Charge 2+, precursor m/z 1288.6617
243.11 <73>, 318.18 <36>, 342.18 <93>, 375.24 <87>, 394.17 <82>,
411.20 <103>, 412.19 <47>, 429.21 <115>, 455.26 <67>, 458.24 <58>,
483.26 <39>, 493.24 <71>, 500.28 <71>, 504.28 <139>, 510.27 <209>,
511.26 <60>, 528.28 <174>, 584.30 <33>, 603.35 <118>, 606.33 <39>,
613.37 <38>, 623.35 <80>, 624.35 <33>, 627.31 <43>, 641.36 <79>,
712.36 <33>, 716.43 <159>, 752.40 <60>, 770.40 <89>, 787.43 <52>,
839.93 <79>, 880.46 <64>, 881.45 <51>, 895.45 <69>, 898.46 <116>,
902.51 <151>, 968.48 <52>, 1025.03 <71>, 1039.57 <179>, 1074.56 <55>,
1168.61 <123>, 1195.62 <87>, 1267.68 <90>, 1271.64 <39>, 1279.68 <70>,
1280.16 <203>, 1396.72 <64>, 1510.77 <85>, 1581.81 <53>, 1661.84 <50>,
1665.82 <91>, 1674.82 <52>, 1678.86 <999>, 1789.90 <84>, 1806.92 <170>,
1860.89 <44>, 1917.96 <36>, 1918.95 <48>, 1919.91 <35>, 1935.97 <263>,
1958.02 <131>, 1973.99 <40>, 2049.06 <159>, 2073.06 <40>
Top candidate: SVGGQVIEQPANEVEHWLVETVR
Chance of being right: 99%
Modifications: none | Elemental formula: C113H178N32O37 | Precursor error: +2.2 ppm | Matched intensity: 85% | Species: Photorhabdus laumondii | Neutral mass: 2575.309 Da | Order not shown by the fragments: S1-V2, G3-Q5, T21-R23
Marked peaks: 375.24 y3; 504.28 y4; 603.35 y5; 716.43 y6; 902.51 y7; 1039.57 y8; 1168.61 y9; 1267.68 y10; 1396.72 y11; 1510.77 y12; 1581.81 y13; 1678.86 y14; 839.93 y14++; 1806.92 y15; 1935.97 y16; 968.48 y16++; 2049.06 y17; 1025.03 y17++; 1074.56 y18++; 1195.62 y21++; 429.21 b5; 528.28 b6; 641.36 b7; 770.40 b8; 898.46 b9; 1674.82 b16; 1860.89 b17; 1973.99 b18; 2073.06 b19; 1661.84 y14-NH3; 1789.90 y15-NH3; 895.45 y15-NH3++; 1917.96 y16-H2O; 1918.95 y16-NH3; 411.20 b5-H2O; 510.27 b6-H2O; 623.35 b7-H2O; 752.40 b8-H2O; 880.46 b9-H2O; 881.45 b9-NH3; 500.28 a6; 613.37 a7; 1280.16 p-NH3++; 243.11 int(GGQ); 342.18 int(VGGQ); 511.26 b6-H2O isotope; 624.35 b7-H2O isotope

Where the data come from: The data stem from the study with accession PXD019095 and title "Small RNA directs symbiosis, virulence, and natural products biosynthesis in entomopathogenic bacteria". The material is from Photorhabdus laumondii. The peptides come from proteins digested with trypsin. These spectra were measured on Q Exactive.